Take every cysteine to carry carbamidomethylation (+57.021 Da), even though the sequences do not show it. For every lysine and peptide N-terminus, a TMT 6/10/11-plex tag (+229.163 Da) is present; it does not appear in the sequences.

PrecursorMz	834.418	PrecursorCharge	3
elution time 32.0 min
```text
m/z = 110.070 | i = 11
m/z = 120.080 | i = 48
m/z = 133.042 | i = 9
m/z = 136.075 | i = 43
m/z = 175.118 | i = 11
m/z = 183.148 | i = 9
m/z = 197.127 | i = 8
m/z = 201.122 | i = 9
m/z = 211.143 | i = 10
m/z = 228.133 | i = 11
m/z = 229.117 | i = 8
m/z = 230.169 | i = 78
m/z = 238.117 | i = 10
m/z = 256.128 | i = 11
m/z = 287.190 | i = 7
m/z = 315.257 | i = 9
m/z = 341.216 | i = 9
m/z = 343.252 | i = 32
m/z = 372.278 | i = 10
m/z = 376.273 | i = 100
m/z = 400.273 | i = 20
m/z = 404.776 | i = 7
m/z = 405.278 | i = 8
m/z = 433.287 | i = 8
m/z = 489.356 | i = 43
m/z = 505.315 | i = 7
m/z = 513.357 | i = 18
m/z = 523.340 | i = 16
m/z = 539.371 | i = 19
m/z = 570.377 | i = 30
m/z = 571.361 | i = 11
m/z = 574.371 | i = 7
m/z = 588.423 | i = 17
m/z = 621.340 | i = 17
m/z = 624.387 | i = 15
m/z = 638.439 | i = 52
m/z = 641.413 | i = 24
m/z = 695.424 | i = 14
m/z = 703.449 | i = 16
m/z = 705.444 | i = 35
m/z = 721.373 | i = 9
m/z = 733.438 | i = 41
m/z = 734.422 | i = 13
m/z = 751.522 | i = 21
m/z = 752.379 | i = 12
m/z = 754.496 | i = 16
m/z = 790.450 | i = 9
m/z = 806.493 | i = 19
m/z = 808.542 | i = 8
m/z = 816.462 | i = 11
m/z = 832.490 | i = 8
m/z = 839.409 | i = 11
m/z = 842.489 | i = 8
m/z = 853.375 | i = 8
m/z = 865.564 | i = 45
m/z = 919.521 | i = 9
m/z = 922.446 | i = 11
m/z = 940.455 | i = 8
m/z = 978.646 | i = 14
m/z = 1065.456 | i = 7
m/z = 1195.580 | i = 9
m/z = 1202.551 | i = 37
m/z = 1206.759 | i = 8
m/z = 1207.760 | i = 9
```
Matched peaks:
- 376.273: y1
- 230.169: tag ion
- 120.080: F immonium
- 136.075: Y immonium
- 1202.551: b8
- 621.340: b3
- 523.340: y2
- 624.387: y3
- 695.424: y4
- 752.379: b4
- 839.409: b5
- 922.446: b6-H2O
- 940.455: b6
- 842.489: y5
Leading candidate: YVEMSTFDIASDAFATFK 99%
Molecular formula: C110[13C]8H175N21[15N]2O34S; Bonds covered: 10 of 17; Neutral mass: 2500.232 Da; Residues whose order the peaks leave open: Y1-E3, F7-D8, I9-A13
Probably mixed in: LPVVIGGLLDVDCSEDVIK (3+, m/z 833.80): y2 489.356, b3 539.371, y3 588.423, b4 638.439, y4 703.449, b5 751.522, b6 808.542, y5 832.490, b7 865.564, y6 919.521, b8 978.646, b10 1206.759

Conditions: They suggest casein labelled with tandem mass tags (TMT) and measured in four runs, possibly as a method or standard test. Enzyme: trypsin. Fragmentation was carried out by HCD.